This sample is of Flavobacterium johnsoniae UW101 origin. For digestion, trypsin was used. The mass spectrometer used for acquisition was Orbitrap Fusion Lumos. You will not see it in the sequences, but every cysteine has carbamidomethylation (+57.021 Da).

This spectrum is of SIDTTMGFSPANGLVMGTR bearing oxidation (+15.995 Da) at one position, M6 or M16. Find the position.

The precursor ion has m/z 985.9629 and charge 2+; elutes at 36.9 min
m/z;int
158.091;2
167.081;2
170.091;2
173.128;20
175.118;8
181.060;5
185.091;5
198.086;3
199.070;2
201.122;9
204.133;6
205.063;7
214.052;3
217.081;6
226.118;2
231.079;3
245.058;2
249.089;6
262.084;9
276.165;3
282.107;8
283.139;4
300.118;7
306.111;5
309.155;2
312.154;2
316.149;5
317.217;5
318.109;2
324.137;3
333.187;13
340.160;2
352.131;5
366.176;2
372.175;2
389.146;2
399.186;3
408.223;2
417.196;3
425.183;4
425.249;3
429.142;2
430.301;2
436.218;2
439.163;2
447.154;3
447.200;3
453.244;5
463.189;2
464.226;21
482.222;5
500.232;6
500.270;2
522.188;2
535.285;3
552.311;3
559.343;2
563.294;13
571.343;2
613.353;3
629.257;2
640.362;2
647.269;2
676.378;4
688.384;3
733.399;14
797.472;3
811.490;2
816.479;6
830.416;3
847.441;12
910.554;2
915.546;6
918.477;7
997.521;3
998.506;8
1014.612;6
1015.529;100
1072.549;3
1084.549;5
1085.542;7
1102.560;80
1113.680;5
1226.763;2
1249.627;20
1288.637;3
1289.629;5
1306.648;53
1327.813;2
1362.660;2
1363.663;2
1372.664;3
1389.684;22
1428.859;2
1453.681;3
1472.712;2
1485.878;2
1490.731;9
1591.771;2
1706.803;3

The modified site is M6, giving SIDTTM(ox)GFSPANGLVMGTR. M6, not M16, is consistent with y(10) at 1015.529, y(11) at 1102.560 and y(13) at 1306.648.

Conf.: 99%
Assignments:
m/z 158.091: y(1)-NH3
m/z 167.081: internal-SP-H2O
m/z 173.128: a(2)
m/z 175.118: y(1)
m/z 185.091: internal-SP
m/z 199.070: internal-DT-H2O
m/z 201.122: b(2)
m/z 205.063: internal-M(ox)G
m/z 217.081: internal-DT
m/z 231.079: internal-TM(ox)-H2O
m/z 249.089: internal-TM(ox)
m/z 276.165: y(2)
m/z 283.139: internal-PAN
m/z 306.111: internal-TM(ox)G
m/z 316.149: b(3)
m/z 333.187: y(3)
m/z 340.160: internal-PANG
m/z 352.131: internal-M(ox)GF
m/z 399.186: b(4)-H2O
m/z 417.196: b(4)
m/z 439.163: internal-M(ox)GFS
m/z 447.200: y(4)-NH3
m/z 453.244: internal-PANGL
m/z 464.226: y(4)
m/z 500.232: b(5)-H2O
m/z 552.311: internal-PANGLV
m/z 563.294: y(5)
m/z 647.269: b(6)-H2O
m/z 676.378: y(6)
m/z 733.399: y(7)
m/z 830.416: y(8)-NH3
m/z 847.441: y(8)
m/z 918.477: y(9)
m/z 997.521: y(10)-H2O
m/z 998.506: y(10)-NH3
m/z 1015.529: y(10)
m/z 1084.549: y(11)-H2O
m/z 1085.542: y(11)-NH3
m/z 1102.560: y(11)
m/z 1249.627: y(12)
m/z 1288.637: y(13)-H2O
m/z 1289.629: y(13)-NH3
m/z 1306.648: y(13)
m/z 1389.684: y(14)-CH4SO
m/z 1453.681: y(14)
m/z 1490.731: y(15)-CH4SO
m/z 1591.771: y(16)-CH4SO
m/z 1706.803: y(17)-CH4SO
Apparently also in the isolation window: NM(ox)GPAGTTLVVVKEEILGK [z=2] - y(2) 204.133, b(2) 262.084, y(3) 317.217, y(4) 430.301, y(5) 559.343, y(6) 688.384, y(7) 816.479, y(8) 915.546, y(9) 1014.612, y(10) 1113.680, y(11) 1226.763, y(12) 1327.813, y(13) 1428.859, y(14) 1485.878